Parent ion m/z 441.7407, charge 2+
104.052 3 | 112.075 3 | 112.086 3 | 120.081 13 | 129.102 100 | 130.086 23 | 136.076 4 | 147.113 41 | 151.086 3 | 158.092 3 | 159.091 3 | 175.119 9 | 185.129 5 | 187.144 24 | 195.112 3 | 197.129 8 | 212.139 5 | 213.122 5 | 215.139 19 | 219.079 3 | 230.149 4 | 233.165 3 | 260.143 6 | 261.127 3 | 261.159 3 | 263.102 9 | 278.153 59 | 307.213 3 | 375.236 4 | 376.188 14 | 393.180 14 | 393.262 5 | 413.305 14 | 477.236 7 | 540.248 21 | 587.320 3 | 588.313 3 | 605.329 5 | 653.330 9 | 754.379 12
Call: KTIFDMK
Conf.: 0.99
Modified residues: none; Chemical formula: C40H67N9O11S; Error: -1.4 ppm; Explained intensity: 86%; Bonds covered: 6 of 6
Fragment assignments: y1 (147.113), y2 (278.153), y3 (393.180), y4 (540.248), y5 (653.330), y6 (754.379), b2 (230.149), b5 (605.329), y1-18 (129.102), y1-17 (130.086), y2-18 (260.143), y2-17 (261.127), b2-18 (212.139), b2-17 (213.122), b5-18 (587.320), TI-28 internal (187.144), TI-18 internal (197.129), TI internal (215.139), IF-28 internal (233.165), IF internal (261.159), FD internal (263.102), IFD internal (376.188), TIFD internal (477.236), M immonium (104.052), F immonium (120.081)

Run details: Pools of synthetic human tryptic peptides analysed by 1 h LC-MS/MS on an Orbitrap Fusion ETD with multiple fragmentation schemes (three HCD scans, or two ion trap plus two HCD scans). Conditions of this sample: run type: standard. Spectra were acquired by HCD fragmentation. Material: synthetic peptides.